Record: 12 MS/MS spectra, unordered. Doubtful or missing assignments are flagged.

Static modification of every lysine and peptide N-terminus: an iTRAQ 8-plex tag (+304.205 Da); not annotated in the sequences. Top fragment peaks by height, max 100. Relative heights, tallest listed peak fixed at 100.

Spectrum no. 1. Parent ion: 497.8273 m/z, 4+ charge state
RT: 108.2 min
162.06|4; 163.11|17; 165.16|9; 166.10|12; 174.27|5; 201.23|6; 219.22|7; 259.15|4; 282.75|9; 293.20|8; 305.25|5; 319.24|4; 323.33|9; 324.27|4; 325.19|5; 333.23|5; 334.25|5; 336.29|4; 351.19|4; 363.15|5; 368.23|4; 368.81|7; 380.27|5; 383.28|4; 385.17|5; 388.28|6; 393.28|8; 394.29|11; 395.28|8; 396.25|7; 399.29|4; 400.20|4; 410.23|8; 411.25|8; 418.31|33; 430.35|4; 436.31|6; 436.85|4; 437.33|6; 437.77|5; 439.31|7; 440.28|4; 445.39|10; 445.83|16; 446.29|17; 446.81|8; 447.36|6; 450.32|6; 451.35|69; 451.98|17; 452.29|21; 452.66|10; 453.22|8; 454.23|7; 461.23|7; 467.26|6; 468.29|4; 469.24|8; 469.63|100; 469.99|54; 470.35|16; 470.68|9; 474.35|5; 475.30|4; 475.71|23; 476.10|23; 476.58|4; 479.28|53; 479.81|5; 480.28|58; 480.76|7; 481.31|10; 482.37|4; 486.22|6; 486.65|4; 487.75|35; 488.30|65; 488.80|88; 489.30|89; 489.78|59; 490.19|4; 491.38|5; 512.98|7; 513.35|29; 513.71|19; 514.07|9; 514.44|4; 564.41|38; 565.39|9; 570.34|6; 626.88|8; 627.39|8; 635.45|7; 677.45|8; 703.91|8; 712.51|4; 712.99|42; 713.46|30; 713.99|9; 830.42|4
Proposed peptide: KIAFAITAIK - leaning, 65%
Peak annotations:
- y2 2+, 282.75
- y1, 451.35
- y2, 564.41
- y2 M+1, 565.39
- b6 2+, 627.39
- y3, 635.45
- b7 2+, 677.45
- b8-H2O 2+, 703.91
- b8 2+, 712.99

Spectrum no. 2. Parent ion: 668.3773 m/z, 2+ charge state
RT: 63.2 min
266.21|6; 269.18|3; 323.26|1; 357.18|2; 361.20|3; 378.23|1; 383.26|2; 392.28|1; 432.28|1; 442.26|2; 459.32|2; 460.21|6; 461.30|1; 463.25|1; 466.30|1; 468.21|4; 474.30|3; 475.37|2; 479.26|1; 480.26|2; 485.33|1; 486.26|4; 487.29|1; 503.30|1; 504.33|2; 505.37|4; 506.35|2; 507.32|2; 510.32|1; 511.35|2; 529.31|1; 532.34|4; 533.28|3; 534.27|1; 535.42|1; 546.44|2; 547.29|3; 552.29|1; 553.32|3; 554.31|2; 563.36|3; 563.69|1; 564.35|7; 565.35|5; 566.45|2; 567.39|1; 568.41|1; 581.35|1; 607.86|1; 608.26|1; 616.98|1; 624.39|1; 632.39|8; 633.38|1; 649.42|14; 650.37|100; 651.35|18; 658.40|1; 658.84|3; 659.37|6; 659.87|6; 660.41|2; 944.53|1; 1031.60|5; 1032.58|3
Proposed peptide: SSAEVIAQAR - tentative, 50%; alternatively SAADLISQAR - doubtful, 10%
The fragments do not clearly separate these candidates.
Peak annotations for the leading candidate:
- b3-H2O, 532.34
- parent-H2O 2+, 659.37

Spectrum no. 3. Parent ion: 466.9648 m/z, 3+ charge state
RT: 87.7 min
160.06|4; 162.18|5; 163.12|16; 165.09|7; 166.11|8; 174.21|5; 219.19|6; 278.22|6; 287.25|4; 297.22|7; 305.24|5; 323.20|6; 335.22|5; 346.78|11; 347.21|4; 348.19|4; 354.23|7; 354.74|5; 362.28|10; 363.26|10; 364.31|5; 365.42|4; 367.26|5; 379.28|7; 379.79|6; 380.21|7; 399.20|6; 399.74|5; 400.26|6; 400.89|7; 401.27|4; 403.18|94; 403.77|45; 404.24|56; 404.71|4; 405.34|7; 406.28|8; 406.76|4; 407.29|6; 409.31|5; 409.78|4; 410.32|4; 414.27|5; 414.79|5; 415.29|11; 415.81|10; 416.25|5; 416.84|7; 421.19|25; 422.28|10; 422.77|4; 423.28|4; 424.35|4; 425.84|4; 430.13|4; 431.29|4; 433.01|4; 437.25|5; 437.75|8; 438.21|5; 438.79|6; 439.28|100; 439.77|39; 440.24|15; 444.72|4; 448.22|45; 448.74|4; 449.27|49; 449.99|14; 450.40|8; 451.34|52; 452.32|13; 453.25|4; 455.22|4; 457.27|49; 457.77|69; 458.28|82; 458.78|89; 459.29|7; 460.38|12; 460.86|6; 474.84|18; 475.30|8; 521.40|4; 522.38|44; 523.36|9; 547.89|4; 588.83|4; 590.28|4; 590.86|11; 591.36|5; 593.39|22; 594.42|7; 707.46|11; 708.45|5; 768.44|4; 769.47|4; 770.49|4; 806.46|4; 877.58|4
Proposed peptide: GVFVVAAK - fairly confident, 90%
Modified residues: only the fixed ones
Matched intensity: 25%
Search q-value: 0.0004
Source protein: 3-ketoacyl-CoA thiolase, mitochondrial (ACAA2, P42765)
Peak annotations:
- y4 2+, 346.78
- b1, 362.28
- b5 2+, 403.77
- b6 2+, 439.28
- y1, 451.34
- y1 M+1, 452.32
- b7 2+, 474.84
- y2, 522.38
- y2 M+1, 523.36
- y3, 593.39
- y3 M+1, 594.42
- b4, 707.46
- b4 M+1, 708.45
- b5, 806.46
- b6, 877.58

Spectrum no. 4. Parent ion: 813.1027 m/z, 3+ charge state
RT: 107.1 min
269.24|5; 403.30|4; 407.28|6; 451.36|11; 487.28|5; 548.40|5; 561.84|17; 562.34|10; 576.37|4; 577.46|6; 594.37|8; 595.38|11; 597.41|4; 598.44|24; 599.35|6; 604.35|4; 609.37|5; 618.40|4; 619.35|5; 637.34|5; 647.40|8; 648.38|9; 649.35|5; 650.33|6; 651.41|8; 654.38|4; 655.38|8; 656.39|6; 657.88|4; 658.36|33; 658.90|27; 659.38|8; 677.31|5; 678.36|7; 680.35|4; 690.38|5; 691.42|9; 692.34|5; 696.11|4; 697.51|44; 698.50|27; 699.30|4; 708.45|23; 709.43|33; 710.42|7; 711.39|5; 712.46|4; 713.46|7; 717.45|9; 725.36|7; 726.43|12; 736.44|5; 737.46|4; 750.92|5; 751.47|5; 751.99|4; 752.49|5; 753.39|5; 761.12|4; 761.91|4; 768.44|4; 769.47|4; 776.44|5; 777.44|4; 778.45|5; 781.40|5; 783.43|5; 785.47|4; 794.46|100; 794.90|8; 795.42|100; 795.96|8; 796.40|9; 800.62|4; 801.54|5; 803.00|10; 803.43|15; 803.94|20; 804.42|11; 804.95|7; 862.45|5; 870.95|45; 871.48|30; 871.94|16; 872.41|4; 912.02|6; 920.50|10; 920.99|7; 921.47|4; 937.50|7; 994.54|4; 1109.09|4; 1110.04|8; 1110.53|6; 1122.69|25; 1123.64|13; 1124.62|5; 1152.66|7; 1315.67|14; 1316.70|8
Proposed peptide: GANAVGYTNYPDNVVFK - fairly confident, 90%
Modified residues: only the fixed ones
Matched intensity: 26%
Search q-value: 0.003
Source protein: Pyruvate carboxylase, mitochondrial (PC, P11498)
Peak annotations:
- y1, 451.36
- y7 2+, 561.84
- y2, 598.44
- y2 M+1, 599.35
- b4, 618.40
- b10 2+, 658.36
- y9-H2O 2+, 691.42
- y3, 697.51
- b5, 717.45
- y10 2+, 750.92
- b14 2+, 870.95
- b15 2+ or b7-NH3, 920.50
- b7, 937.50
- y7, 1122.69
- y7 M+1, 1123.64
- b9, 1152.66
- b10, 1315.67
- b10 M+1, 1316.70

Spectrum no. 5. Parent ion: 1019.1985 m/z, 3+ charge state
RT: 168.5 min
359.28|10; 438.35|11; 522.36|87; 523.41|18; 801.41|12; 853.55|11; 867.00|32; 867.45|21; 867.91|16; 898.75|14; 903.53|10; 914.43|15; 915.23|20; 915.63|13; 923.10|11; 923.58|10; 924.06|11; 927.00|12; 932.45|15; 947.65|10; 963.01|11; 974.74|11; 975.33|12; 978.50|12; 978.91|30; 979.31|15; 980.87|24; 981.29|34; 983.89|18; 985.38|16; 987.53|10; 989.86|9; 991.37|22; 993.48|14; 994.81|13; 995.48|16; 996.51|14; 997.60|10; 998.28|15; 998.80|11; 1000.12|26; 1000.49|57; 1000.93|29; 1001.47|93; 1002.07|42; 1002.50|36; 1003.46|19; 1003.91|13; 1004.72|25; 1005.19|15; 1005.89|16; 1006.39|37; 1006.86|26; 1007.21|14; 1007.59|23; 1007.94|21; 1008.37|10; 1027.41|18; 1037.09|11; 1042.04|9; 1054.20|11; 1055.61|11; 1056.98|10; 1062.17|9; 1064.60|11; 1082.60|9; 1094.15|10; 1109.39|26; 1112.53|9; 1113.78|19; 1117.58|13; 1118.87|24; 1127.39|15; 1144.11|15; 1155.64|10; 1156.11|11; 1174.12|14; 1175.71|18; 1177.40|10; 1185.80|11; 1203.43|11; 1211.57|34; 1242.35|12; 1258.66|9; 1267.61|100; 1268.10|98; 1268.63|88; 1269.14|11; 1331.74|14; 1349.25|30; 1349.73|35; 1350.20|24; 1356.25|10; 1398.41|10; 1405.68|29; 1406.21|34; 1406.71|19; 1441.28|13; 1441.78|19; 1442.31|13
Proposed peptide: VSPETVDSVIMGNVLQSSSDAIYLAR - tentative, 60%
Peak annotations:
- y3, 359.28
- y4, 522.36
- y4 M+1, 523.41
- b14 2+, 867.00
- b15 2+, 923.58
- y9-NH3 or b16-H2O 2+, 978.50
- b16 2+, 987.53
- y9, 995.48
- y10, 1082.60
- b20 2+, 1175.71
- b21 2+, 1211.57
- b22 2+, 1267.61
- b10, 1331.74
- b23 2+, 1349.25
- b24 2+, 1406.21
- b25 2+, 1441.28

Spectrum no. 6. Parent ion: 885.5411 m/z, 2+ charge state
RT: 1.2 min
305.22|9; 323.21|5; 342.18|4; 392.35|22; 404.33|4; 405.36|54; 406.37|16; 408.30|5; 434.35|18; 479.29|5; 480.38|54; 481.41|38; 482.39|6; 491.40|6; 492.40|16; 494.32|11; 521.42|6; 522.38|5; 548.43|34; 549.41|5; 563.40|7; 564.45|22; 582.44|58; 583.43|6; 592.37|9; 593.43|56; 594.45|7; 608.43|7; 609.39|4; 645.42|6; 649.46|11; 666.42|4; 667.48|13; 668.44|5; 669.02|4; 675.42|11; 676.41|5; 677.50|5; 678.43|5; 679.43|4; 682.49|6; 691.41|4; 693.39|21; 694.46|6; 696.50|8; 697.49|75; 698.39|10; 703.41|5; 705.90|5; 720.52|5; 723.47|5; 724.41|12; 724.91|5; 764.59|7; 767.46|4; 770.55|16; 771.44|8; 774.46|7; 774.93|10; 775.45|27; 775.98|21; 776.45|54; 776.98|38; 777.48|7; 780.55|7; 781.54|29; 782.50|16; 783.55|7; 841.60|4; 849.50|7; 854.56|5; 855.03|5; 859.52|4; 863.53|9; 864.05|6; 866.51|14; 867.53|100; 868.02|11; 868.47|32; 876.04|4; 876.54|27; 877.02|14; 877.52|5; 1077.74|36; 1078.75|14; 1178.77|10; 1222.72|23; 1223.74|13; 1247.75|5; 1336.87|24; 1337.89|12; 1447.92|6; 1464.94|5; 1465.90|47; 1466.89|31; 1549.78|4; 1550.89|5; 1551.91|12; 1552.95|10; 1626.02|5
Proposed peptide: EGTTPKPK - fairly confident, 90%
Modified residues: only the fixed ones
Matched intensity: 20%
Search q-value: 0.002
Source protein: Large ribosomal subunit protein eL37 (RPL37, P61927)
Peak annotations:
- b1 or y1-NH3, 434.35
- b2, 491.40
- y2, 548.43
- y2 M+1, 549.41
- a3, 564.45
- b3, 592.37
- y7 2+, 669.02
- b4-H2O, 675.42
- b4-H2O M+1, 676.41
- b4, 693.39
- b4 M+1, 694.46
- parent-H2O 2+, 876.54
- y4, 1077.74
- y4 M+1, 1078.75
- y5, 1178.77
- b6, 1222.72
- b6 M+1, 1223.74
- y7, 1336.87
- y7 M+1, 1337.89

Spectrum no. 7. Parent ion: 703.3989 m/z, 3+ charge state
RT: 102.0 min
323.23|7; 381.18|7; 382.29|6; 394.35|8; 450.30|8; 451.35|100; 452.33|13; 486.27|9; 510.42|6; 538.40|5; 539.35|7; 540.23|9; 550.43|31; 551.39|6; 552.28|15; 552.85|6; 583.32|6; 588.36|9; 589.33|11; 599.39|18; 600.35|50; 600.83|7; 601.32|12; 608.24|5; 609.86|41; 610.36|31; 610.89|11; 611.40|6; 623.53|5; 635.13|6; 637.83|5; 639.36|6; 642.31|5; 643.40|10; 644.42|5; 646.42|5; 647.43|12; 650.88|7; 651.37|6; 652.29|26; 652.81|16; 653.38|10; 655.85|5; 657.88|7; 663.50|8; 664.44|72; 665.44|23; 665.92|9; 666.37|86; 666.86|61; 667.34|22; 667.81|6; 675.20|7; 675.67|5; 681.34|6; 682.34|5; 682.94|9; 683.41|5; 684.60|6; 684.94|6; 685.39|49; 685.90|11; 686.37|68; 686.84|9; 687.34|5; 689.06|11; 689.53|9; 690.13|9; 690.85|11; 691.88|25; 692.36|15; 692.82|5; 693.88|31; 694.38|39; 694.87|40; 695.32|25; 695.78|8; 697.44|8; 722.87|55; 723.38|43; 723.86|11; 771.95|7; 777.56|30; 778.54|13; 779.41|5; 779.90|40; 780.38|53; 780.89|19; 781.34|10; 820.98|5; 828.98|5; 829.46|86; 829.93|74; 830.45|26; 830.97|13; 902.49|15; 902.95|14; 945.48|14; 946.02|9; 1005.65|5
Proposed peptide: HLQEYQDLLNVK - confident, 99%
Modified residues: only the fixed ones
Matched intensity: 33%
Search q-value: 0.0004
Source protein: Glial fibrillary acidic protein (GFAP, P14136)
Peak annotations:
- y1, 451.35
- y1 M+1, 452.33
- y2, 550.43
- y2 M+1, 551.39
- b6 2+, 552.28
- b7 2+, 609.86
- y3-NH3, 647.43
- y3, 664.44
- b8 2+, 666.37
- b9 2+, 722.87
- y4 or y10 2+, 777.56
- b10 2+, 780.38
- b11 2+, 829.46
- y6, 1005.65

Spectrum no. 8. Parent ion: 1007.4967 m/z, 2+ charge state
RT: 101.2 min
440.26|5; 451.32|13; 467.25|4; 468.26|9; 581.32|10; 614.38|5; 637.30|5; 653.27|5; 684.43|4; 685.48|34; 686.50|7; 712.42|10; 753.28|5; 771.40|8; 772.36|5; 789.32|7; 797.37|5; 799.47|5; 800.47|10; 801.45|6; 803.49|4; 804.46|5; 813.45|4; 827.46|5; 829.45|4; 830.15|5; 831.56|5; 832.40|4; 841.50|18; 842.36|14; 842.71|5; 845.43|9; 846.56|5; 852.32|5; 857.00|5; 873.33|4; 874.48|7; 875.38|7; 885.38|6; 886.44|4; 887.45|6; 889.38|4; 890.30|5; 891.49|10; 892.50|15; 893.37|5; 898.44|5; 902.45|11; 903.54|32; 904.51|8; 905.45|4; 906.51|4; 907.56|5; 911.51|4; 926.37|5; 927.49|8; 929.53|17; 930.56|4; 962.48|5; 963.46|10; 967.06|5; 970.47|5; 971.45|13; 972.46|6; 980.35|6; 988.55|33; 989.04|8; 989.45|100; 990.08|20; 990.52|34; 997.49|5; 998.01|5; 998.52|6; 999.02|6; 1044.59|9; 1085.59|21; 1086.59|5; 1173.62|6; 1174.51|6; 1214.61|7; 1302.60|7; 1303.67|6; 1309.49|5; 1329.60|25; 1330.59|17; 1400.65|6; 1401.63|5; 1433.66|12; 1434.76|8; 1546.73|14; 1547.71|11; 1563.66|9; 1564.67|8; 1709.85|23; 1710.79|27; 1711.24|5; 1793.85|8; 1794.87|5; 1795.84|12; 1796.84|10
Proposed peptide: YLMEEDEDAYK - confident, 99%
Modified residues: only the fixed ones
Matched intensity: 36%
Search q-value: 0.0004
Source protein: Large ribosomal subunit protein uL18 (RPL5, P46777)
Peak annotations:
- a1, 440.26
- y1, 451.32
- b1, 468.26
- b2, 581.32
- y2, 614.38
- a3, 684.43
- y3, 685.48
- y3 M+1, 686.50
- b3, 712.42
- y4, 800.47
- y4 M+1, 801.45
- a4, 813.45
- b4, 841.50
- y5-H2O, 911.51
- y5, 929.53
- y5 M+1, 930.56
- b5, 970.47
- parent-H2O 2+, 998.52
- y6, 1044.59
- b6, 1085.59
- b6 M+1, 1086.59
- y7, 1173.62
- y7 M+1, 1174.51
- b7, 1214.61
- y8, 1302.60
- y8 M+1, 1303.67
- b8, 1329.60
- b8 M+1, 1330.59
- b9, 1400.65
- b9 M+1, 1401.63
- y9, 1433.66
- y9 M+1, 1434.76
- y10, 1546.73
- y10 M+1, 1547.71
- b10, 1563.66
- b10 M+1, 1564.67

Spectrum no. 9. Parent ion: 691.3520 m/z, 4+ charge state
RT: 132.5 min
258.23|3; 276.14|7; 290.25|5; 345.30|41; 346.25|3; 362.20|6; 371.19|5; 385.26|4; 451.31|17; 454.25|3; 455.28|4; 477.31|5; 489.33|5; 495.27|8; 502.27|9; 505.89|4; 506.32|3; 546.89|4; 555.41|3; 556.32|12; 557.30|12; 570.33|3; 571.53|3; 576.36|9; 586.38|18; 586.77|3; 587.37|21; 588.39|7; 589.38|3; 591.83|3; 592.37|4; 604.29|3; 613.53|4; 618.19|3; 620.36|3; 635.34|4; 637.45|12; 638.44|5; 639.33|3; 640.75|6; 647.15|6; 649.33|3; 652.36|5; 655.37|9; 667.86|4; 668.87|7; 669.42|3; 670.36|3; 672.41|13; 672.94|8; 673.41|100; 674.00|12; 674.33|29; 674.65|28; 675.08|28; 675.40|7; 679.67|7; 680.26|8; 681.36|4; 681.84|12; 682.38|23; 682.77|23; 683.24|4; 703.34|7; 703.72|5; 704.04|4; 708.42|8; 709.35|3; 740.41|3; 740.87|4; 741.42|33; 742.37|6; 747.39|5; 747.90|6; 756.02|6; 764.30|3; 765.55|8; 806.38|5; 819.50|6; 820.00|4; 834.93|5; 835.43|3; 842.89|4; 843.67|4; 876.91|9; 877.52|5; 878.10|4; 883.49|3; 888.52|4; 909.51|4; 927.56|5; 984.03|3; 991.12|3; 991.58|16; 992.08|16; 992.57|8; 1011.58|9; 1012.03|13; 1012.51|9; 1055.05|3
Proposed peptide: YDSAPATDGSGTALGWTVAWK - fairly confident, 90%
Modified residues: only the fixed ones
Matched intensity: 14%
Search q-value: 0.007
Source protein: Streptavidin (P22629)
Peak annotations:
- y1, 451.31
- y7 2+, 576.36
- y2, 637.45
- y2 M+1, 638.44
- b3, 670.36
- y3, 708.42
- y3 M+1, 709.35
- b4, 741.42
- b4 M+1, 742.37
- y14 2+, 876.91
- b6, 909.51
- y17 2+, 1012.03

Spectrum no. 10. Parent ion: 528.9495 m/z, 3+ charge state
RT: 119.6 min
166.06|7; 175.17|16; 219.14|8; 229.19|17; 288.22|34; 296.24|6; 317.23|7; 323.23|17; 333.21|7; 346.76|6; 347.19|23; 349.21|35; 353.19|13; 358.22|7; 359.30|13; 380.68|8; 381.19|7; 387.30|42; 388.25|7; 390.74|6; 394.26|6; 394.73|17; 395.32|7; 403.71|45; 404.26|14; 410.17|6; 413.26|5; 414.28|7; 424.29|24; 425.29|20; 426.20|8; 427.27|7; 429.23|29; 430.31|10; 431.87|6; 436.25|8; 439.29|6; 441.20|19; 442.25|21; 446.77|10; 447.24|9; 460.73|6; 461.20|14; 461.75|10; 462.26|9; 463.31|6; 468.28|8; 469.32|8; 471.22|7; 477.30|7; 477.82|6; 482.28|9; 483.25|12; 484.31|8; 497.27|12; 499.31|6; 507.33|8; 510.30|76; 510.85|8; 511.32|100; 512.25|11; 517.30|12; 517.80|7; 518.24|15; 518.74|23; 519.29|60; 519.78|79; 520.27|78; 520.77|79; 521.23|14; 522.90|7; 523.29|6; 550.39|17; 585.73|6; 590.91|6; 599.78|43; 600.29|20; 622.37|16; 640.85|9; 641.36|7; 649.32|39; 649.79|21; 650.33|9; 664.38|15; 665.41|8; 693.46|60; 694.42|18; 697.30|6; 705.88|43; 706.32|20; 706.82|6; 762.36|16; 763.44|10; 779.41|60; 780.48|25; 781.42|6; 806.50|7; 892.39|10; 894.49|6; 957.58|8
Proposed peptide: MADALDNYVIR - fairly confident, 90%
Modified residues: only the fixed ones
Matched intensity: 32%
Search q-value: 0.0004
Source protein: Propionyl-CoA carboxylase alpha chain, mitochondrial (PCCA, P05165)
Peak annotations:
- y1, 175.17
- y2, 288.22
- y3, 387.30
- y3 M+1, 388.25
- b5 2+, 403.71
- b1, 436.25
- y7 2+, 446.77
- b6 2+, 461.20
- y8 2+, 482.28
- b2, 507.33
- b7 2+, 518.24
- y4, 550.39
- b8 2+, 599.78
- b3, 622.37
- b9 2+, 649.32
- y5, 664.38
- y5 M+1, 665.41
- b4, 693.46
- b4 M+1, 694.42
- b10 2+, 705.88
- y6, 779.41
- y6 M+1, 780.48
- b5, 806.50
- y7, 892.39

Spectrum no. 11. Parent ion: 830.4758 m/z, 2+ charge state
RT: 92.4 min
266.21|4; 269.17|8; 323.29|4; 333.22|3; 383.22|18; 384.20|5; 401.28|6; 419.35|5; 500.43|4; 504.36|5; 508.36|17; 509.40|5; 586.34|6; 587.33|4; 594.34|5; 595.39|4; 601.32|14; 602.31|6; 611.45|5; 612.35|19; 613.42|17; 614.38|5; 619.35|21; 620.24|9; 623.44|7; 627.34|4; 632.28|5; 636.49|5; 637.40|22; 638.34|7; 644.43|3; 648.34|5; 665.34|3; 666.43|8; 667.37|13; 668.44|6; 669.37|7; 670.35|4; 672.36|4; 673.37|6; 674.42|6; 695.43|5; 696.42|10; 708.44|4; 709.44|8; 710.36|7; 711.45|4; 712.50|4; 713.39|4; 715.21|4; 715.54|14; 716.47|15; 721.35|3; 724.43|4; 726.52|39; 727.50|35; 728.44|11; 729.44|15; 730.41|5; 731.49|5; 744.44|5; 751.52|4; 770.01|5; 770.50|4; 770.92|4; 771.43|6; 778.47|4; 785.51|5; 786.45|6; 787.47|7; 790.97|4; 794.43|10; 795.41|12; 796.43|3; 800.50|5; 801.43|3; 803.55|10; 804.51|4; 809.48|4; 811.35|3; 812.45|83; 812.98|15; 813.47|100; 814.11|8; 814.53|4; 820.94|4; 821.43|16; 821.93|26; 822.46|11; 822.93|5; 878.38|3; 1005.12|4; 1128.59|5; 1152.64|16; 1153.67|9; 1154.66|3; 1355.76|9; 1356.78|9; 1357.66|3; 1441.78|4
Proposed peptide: NLSTFAVDGK - tentative, 55%
Peak annotations:
- b1, 419.35
- a2, 504.36
- y2, 508.36
- y2 M+1, 509.40
- b3-H2O, 601.32
- y9-H2O 2+, 612.35
- b3, 619.35
- b3 M+1, 620.24
- y3, 623.44
- parent-H2O 2+, 821.43
- y8, 1128.59
- b8, 1152.64
- b8 M+1, 1153.67

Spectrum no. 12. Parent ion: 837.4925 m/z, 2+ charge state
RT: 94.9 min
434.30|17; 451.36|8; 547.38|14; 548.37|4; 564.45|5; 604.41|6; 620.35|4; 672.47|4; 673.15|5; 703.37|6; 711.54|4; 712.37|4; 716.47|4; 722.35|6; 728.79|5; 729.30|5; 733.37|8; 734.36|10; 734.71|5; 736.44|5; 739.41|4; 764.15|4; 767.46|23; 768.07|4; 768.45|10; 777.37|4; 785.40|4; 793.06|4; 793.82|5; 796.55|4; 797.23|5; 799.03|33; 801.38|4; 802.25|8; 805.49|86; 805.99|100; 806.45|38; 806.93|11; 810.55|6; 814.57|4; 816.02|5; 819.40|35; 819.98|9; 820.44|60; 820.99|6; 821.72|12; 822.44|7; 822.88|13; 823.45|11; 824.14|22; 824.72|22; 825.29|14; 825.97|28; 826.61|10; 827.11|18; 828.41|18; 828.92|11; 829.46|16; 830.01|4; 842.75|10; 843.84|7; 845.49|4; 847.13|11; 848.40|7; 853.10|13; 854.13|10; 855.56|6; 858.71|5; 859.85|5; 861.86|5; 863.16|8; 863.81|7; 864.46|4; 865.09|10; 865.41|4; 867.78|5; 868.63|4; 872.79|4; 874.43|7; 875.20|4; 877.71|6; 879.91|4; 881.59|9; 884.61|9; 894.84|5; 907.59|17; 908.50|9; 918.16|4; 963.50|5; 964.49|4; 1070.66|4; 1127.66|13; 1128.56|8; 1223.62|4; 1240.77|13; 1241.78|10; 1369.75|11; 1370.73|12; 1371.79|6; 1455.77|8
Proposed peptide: EIGYPVM(+15.99)IK - fairly confident, 90%
Modified residues: oxidation on M7
Matched intensity: 18%
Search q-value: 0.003
Source protein: Propionyl-CoA carboxylase alpha chain, mitochondrial (PCCA, P05165)
Peak annotations:
- b1, 434.30
- y1, 451.36
- b2, 547.38
- b2 M+1, 548.37
- y2, 564.45
- b3, 604.41
- y3, 711.54
- b4, 767.46
- y4, 810.55
- parent-H2O 2+, 828.41
- b5, 864.46
- y5, 907.59
- y5 M+1, 908.50
- b6, 963.50
- b6 M+1, 964.49
- y6, 1070.66
- y7, 1127.66
- y7 M+1, 1128.56
- b8, 1223.62
- y8, 1240.77
- y8 M+1, 1241.78

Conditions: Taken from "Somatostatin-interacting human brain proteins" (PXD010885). The origin of the sample is Homo sapiens. Sample details: material: brain frontal lobe extract; clinical group: non-dementia postmortem; extract: streptavidin affinity capture eluate with biotinylated somatostatin peptide baits; mixed baits: SST28, SST14, SST14Δ7–10 control. Proteins were digested with trypsin. Spectra were recorded on Orbitrap Fusion ETD using CID fragmentation. MS2 resolution: low (0.5 m/z tolerance).